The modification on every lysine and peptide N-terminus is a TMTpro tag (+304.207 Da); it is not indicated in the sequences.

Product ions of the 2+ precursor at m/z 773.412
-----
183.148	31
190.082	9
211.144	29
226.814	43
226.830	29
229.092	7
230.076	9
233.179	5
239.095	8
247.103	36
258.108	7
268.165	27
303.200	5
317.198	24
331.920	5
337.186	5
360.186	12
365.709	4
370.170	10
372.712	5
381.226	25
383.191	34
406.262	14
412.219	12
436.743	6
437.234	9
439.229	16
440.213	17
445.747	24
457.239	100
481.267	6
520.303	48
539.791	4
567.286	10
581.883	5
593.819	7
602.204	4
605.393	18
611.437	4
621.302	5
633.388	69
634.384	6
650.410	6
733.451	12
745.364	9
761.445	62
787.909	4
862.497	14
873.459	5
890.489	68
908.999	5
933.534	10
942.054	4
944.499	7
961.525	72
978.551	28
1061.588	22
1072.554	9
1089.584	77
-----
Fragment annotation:
190.08  y2
247.10  y3
360.19  y4
457.24  y5
406.26  b1
520.30  b2
633.39  b3
761.45  b4
890.49  b5
961.53  b6
1089.58  b7
229.09  y3-H2O
230.08  y3-NH3
440.21  y5-NH3
873.46  b5-NH3
944.50  b6-NH3
1072.55  b7-NH3
605.39  a3
733.45  a4
862.50  a5
933.53  a6
1061.59  a7
183.15  internal PL-CO
211.14  internal PL
258.11  internal QE
268.17  internal PLG
Peptide call: TNLQEAQPLGNG - 0.99
Modified residues: only the fixed ones
Explained intensity: 68%
Bonds covered: 10 of 11
Precursor neutral mass: 1544.809 Da
Peptide ends: one end was not made by the enzyme
Stretches of unproven order: N11-G12

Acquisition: Peptides were produced with trypsin as the protease. Note that the instrument was Orbitrap Fusion Lumos.